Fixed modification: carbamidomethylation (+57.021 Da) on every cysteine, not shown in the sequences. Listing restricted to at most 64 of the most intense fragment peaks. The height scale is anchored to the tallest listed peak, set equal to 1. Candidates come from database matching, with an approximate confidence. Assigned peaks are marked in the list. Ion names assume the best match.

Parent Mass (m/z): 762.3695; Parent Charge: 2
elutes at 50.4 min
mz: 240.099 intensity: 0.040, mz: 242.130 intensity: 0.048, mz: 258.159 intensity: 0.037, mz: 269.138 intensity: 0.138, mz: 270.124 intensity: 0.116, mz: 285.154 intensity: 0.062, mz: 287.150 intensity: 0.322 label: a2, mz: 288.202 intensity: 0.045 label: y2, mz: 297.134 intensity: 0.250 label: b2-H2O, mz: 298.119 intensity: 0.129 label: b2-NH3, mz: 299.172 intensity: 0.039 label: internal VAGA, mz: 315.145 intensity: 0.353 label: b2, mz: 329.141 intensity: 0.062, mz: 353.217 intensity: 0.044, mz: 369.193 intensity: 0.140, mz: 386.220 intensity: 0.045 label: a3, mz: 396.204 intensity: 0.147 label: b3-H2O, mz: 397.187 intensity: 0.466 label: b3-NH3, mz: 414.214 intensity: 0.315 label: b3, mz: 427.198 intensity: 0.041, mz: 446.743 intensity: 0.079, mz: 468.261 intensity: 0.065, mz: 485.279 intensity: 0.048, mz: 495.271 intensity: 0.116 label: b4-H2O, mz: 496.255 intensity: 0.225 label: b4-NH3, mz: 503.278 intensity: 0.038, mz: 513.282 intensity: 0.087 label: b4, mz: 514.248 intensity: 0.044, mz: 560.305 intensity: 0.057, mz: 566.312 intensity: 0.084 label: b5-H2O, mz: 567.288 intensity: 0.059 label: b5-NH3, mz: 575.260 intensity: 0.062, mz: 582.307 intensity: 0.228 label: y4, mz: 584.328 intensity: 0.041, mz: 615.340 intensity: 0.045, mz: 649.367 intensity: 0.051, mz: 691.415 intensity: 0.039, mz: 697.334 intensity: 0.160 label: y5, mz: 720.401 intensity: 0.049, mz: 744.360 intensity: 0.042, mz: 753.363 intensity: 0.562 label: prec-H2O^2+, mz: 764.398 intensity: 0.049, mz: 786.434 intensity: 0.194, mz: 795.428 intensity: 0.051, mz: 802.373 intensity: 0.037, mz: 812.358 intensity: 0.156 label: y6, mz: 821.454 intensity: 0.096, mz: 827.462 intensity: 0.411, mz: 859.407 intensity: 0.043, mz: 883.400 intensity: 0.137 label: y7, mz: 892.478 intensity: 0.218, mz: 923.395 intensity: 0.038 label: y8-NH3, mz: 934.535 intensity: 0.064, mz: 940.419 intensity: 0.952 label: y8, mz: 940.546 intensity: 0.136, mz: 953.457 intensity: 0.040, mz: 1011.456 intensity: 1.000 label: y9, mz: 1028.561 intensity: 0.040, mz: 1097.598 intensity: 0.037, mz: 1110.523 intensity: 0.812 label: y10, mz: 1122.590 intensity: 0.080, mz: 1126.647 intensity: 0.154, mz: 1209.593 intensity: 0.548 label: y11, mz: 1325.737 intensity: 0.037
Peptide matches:
* QWVVAGADDMYIR [65%]
* QWVVAGADDM[Oxidation]FIR [35%]
The evidence is split between these peptides.
Neutral mass: 1522.724 Da
Apparently also in the isolation window: VVAQSVLPGILQGDK, charge 2, m/z 762.44; its peaks: y5 560.305, y8 827.462, y9 940.546, y11 1126.647, y13 1325.737

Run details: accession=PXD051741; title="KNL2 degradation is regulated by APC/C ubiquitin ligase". Species sampled: Arabidopsis thaliana. Experimental condition: extract: IgG bead affinity purification, in-gel tryptic digest. Protein digestion was performed with trypsin. Run on maXis.